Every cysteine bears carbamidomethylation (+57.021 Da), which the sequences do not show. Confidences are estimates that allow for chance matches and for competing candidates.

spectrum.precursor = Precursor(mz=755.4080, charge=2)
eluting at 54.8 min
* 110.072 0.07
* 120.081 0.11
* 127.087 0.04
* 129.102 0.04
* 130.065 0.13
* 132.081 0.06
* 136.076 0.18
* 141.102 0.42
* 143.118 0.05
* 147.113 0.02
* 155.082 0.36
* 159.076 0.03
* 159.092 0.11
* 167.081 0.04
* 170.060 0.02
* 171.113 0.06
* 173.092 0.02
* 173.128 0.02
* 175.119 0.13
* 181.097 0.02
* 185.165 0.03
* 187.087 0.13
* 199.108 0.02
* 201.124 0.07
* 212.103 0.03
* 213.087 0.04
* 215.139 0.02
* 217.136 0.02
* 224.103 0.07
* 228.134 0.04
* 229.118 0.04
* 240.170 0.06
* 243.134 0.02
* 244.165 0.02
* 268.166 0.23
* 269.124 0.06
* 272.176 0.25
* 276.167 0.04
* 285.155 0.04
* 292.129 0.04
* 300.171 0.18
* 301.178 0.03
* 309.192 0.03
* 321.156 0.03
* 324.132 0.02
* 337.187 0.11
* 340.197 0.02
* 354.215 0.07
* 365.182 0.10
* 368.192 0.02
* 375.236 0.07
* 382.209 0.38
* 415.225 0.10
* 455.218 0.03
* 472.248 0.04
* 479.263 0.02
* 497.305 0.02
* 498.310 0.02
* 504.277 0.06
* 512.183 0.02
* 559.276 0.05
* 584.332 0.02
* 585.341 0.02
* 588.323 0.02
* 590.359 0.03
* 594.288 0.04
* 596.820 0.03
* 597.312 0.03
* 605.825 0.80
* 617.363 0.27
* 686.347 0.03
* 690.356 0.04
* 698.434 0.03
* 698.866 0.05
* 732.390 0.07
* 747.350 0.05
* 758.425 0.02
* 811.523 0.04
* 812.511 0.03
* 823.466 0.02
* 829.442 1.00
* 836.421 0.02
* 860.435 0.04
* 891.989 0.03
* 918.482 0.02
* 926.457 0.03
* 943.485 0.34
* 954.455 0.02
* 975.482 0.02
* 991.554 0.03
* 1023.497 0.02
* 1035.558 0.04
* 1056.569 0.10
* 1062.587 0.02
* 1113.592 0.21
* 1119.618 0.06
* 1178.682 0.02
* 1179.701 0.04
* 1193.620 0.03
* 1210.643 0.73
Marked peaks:
175.119,y1
276.167,y2
375.236,y3
504.277,y4
617.363,y5
732.390,y6
829.442,y7
415.225,y7++
943.485,y8
472.248,y8++
1056.569,y9
1113.592,y10
1210.643,y11
605.825,y11++
698.866,y12++
300.171,b2
926.457,y8-NH3
1193.620,y11-NH3
596.820,y11-H2O++
597.312,y11-NH3++
690.356,y12-NH3++
272.176,a2
127.087,int. PG-CO
143.118,int. GL-CO
155.082,int. PG
171.113,int. GL
173.128,int. VT-CO
201.124,int. VT
212.103,int. NP
213.087,int. PD
215.139,int. LE-CO
228.134,int. LN
229.118,int. DL
243.134,int. LE
268.166,int. PGL
285.155,int. GLN
382.209,int. PGLN
479.263,int. PGLNP
594.288,int. PGLNPD
159.092,imm W
Peptide: LWPGLNPDLEVTR (confidence 99%)
Modifications: none; Calculated monoisotopic mass: 1508.7987 Da; Precursor mass error: +1.8 ppm; Cleavages seen: 12 of 12; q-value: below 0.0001; Neutral mass: 1508.801 Da

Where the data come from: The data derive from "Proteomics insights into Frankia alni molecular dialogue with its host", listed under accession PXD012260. The analysed material came from Frankia alni ACN14a. Recorded for this sample: strain: ACN14a. Protease for the digest: trypsin. The spectra were recorded on Q Exactive.